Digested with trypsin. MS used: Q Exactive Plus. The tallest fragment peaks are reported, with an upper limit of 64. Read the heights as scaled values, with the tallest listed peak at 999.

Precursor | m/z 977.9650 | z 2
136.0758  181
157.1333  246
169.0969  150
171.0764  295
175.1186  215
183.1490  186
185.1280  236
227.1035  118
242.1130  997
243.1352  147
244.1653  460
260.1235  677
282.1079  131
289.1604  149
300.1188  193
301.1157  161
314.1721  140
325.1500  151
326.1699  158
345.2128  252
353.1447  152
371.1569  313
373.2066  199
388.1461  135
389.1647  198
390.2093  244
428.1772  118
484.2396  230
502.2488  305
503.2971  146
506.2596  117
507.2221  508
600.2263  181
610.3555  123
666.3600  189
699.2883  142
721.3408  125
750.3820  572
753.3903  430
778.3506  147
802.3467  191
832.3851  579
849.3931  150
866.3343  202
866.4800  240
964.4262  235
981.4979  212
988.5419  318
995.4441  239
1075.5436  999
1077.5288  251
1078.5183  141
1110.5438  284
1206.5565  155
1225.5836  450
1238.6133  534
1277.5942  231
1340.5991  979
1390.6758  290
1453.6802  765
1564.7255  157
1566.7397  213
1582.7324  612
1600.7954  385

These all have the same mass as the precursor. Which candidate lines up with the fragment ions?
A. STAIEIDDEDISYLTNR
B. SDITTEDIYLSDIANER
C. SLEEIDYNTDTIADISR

Candidate A.

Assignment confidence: 99%
Fragment assignments: 136.0758 imm. Y | 157.1333 AI-CO internal | 171.0764 b2-H2O | 175.1186 y1 | 185.1280 AI internal | 242.1130 b3-H2O | 243.1352 IE internal | 260.1235 b3 | 289.1604 y2 | 314.1721 AIE internal | 345.2128 a4 | 373.2066 b4 | 390.2093 y3 | 484.2396 b5-H2O | 502.2488 b5 | 503.2971 y4 | 666.3600 y5 | 753.3903 y6 | 866.4800 y7 | 981.4979 y8 | 1110.5438 y9 | 1225.5836 y10 | 1340.5991 y11 | 1453.6802 y12 | 1564.7255 y13-H2O | 1582.7324 y13